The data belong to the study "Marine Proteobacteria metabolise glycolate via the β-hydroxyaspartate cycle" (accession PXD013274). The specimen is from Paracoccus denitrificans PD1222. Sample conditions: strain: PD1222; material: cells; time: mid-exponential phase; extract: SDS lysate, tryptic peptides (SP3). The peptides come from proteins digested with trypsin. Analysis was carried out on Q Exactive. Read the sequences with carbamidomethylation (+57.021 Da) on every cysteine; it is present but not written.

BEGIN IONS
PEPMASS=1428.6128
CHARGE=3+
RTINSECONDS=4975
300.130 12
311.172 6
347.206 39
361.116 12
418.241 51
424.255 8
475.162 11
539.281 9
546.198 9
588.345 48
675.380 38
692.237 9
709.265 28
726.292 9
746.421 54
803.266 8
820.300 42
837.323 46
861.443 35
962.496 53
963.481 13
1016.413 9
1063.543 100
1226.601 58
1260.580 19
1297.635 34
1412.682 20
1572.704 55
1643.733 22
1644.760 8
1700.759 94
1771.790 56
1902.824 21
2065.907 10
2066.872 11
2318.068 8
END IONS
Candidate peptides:
  ANNMDYQPVNIDSNAEGEQQYMAGACDAYTTDASGLAATR (0.99)
Modifications: only the fixed ones; Calculated monoisotopic mass: 4282.8114 Da; Share of listed intensity explained: 95%; Bond coverage: 22 of 39; Protein match: L-aspartate-binding protein / L-glutamate-binding protein / L-glutamine-binding protein / L-asparagine-binding protein (Pden_0793, A1B061); Species: Paracoccus denitrificans; Measured neutral mass: 4282.817 Da
Ion assignments: 347.206 y3 +ATR, 418.241 y4 +A, 588.345 y6 +GL, 675.380 y7 +S, 746.421 y8 +A, 861.443 y9 +D, 962.496 y10 +T, 1063.543 y11 +T, 1226.601 y12 +Y, 1297.635 y13 +A, 1412.682 y14 +D, 1572.704 y15 +C, 1643.733 y16 +A, 1700.759 y17 +G, 1771.790 y18 +A, 1902.824 y19 +M, 2065.907 y20 +Y, 300.130 b3 +ANN, 546.198 b5 +MD, 709.265 b6 +Y, 837.323 b7 +Q, 1260.580 b11, 692.237 b6-NH3, 820.300 b7-NH3, 1016.413 b9-NH3, 311.172 int. PVN, 361.116 int. NMD, 424.255 int. PVNI, 475.162 int. NNMD, 539.281 int. PVNID